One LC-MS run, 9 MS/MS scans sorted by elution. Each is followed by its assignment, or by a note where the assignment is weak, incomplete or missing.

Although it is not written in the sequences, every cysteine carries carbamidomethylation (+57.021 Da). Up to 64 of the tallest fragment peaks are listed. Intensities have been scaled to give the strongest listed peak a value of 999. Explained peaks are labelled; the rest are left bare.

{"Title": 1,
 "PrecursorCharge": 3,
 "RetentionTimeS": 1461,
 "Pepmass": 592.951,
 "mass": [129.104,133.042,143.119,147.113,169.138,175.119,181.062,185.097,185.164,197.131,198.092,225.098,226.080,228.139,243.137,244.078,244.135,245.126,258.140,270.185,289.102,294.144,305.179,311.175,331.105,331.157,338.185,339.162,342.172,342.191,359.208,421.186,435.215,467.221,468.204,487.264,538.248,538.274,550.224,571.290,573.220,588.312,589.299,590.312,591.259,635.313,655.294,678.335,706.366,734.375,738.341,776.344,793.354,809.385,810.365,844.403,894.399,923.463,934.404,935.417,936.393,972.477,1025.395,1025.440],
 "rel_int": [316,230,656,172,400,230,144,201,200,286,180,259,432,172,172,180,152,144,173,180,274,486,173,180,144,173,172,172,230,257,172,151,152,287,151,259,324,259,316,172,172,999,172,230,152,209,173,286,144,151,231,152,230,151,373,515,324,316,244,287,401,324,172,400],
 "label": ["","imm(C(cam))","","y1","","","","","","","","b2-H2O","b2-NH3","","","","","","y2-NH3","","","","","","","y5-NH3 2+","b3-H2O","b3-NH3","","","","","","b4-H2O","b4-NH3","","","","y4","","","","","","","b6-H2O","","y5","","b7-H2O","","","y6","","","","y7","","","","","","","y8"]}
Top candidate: QNLEAPVMTDKDCQK (confidence 0.90)

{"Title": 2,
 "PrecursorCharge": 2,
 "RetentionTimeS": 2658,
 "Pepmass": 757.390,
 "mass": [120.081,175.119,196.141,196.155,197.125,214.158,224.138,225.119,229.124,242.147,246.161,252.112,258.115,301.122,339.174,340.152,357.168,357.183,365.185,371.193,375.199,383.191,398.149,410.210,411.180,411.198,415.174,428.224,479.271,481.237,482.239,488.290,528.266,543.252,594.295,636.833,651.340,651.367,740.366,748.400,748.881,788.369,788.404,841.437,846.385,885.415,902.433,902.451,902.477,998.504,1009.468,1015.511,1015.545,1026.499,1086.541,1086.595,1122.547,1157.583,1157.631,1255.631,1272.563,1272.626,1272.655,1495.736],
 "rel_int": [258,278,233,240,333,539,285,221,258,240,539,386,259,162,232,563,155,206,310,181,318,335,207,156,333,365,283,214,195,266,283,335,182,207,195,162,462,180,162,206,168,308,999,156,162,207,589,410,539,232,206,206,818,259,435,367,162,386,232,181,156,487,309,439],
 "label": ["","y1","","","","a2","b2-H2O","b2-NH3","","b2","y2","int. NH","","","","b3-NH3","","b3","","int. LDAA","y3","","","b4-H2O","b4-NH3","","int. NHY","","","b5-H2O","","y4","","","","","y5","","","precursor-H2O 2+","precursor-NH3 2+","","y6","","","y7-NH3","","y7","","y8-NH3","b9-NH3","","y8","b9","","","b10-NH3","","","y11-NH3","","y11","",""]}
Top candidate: QLDAAINHYIEAR (confidence 0.99)

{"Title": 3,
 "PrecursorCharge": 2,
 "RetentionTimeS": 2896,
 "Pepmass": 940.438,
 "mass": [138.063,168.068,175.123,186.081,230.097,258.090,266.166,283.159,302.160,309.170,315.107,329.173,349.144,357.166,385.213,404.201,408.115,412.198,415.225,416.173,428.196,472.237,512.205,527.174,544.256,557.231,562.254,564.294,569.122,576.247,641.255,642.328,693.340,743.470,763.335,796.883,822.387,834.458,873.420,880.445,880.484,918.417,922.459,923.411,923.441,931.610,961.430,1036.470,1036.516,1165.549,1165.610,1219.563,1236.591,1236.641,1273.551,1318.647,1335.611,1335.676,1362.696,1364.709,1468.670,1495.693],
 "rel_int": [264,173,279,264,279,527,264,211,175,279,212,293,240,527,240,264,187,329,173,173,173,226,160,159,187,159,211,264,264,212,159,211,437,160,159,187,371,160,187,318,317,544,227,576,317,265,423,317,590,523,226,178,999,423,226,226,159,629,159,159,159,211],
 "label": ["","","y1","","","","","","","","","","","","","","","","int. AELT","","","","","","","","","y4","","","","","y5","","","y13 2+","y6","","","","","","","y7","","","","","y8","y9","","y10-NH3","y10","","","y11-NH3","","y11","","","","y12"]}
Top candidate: TGEPCVAELTEENFQR (confidence 0.90)

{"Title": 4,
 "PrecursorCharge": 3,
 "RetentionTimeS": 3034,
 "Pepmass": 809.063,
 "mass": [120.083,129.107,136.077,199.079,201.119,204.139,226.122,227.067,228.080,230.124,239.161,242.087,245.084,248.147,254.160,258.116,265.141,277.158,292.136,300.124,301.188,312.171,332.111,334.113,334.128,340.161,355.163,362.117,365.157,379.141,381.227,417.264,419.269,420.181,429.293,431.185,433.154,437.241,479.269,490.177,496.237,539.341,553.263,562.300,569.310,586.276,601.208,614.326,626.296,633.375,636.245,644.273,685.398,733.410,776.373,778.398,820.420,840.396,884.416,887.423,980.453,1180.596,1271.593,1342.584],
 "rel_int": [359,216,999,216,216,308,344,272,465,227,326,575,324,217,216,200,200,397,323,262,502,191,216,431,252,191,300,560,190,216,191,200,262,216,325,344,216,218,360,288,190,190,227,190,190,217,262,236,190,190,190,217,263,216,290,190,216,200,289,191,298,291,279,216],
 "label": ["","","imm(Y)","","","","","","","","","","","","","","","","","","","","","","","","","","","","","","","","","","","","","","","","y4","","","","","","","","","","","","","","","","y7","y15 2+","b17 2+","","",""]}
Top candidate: KVCYTLTGYQIDVTTESQYR (confidence 0.60) or anything else (confidence 0.40)

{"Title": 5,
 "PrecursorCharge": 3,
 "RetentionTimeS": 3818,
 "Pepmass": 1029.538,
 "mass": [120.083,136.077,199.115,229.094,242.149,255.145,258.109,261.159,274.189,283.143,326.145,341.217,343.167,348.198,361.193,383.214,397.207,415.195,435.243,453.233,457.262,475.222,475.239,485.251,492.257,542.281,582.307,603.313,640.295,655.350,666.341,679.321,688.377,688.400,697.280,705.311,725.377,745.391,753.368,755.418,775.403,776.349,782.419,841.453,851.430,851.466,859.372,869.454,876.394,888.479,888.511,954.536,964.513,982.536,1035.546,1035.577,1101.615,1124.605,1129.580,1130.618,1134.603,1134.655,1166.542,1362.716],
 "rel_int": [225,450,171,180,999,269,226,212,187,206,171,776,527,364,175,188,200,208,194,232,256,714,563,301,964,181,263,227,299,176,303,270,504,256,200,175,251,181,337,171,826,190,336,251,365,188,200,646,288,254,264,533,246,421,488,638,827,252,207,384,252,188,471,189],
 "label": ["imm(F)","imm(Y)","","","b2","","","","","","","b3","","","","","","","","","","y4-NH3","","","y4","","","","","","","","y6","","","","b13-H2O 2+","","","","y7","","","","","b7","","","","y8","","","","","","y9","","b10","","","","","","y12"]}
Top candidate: LQVYPLHSSVTLEEQNNVFLSPVPGYR (confidence 0.90)

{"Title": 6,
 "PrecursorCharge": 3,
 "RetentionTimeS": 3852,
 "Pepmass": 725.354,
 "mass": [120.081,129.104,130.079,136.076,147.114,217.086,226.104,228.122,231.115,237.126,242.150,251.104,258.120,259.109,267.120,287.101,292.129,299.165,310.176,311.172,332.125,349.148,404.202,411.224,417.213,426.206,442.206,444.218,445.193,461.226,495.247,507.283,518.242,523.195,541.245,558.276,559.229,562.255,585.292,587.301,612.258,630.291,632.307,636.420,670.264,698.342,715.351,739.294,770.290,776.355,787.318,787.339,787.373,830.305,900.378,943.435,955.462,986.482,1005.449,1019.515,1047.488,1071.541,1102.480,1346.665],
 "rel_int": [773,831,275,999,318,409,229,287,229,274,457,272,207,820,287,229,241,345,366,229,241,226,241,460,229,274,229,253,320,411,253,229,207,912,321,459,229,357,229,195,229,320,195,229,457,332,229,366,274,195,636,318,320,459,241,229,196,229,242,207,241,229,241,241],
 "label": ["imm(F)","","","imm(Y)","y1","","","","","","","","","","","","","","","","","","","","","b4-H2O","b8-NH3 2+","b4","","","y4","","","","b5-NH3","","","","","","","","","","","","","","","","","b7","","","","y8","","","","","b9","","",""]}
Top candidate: RGETNNDLFLADVFSYQGK (confidence 0.90)

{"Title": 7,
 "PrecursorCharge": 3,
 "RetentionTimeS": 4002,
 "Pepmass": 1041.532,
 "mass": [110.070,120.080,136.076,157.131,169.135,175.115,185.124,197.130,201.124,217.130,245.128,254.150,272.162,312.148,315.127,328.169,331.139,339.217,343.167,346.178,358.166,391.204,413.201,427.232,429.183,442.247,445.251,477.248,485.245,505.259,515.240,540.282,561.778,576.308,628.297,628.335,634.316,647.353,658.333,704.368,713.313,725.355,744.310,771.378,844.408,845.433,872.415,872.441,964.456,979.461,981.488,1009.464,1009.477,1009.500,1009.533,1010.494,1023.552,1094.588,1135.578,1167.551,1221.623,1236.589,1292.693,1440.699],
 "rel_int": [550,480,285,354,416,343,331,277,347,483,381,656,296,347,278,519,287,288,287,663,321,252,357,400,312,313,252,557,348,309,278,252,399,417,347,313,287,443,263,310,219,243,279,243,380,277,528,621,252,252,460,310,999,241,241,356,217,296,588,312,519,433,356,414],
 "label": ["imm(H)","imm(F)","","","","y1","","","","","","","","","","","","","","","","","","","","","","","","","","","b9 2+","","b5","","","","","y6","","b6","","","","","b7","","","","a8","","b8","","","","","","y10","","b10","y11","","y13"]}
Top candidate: (ac)-ATEQRPFHLVVFGASGFTGQFVTEEVAR (confidence 0.90)

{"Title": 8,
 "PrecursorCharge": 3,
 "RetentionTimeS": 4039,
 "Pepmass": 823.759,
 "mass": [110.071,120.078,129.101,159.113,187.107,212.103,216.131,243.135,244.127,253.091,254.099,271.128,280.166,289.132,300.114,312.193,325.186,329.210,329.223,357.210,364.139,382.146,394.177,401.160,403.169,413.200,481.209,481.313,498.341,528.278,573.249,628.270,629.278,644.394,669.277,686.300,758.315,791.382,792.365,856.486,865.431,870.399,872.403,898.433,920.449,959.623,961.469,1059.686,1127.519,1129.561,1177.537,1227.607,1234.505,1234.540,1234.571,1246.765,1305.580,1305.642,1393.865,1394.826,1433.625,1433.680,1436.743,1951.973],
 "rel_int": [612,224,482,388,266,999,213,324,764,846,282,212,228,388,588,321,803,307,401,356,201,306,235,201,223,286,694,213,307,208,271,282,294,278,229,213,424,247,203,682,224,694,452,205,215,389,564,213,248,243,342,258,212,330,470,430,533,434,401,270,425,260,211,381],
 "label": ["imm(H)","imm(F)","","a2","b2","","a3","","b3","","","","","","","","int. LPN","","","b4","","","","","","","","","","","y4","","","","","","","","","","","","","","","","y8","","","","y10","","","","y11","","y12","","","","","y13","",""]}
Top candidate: SVGLLPNLLEQAGSEGIFAHCTR (confidence 0.90)

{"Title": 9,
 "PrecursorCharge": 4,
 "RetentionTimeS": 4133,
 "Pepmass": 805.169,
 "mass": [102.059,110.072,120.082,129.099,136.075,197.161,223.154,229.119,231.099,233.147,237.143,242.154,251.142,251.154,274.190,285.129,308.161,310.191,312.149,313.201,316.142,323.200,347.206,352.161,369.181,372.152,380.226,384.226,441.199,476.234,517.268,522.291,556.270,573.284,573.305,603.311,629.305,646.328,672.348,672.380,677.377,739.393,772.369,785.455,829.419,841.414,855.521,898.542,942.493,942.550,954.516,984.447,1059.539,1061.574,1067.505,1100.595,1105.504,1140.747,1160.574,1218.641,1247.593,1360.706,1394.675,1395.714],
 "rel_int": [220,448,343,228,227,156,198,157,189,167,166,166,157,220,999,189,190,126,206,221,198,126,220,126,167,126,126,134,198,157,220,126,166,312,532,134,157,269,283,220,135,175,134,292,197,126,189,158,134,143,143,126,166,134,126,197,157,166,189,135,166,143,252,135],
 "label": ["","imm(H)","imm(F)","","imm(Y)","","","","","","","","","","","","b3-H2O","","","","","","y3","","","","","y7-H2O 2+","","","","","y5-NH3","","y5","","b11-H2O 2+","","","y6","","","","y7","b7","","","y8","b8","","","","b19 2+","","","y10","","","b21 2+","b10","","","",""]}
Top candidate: IPDRPYSLFEGM(ox)AGAVHFLSDILVPETAR (confidence 0.90)

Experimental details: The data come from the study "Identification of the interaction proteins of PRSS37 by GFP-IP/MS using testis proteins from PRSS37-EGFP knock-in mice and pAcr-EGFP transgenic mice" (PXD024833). Source organism: Mus musculus. The study seeks interaction partners of the testis serine protease PRSS37. GFP immunoprecipitations from testis lysates of PRSS37-EGFP knock-in heterozygous mice (three) were compared with those from pAcr-EGFP transgenic mice (three), which served as negative controls for nonspecific binding to anti-GFP beads. Protease: trypsin. Instrument of acquisition: TripleTOF 5600.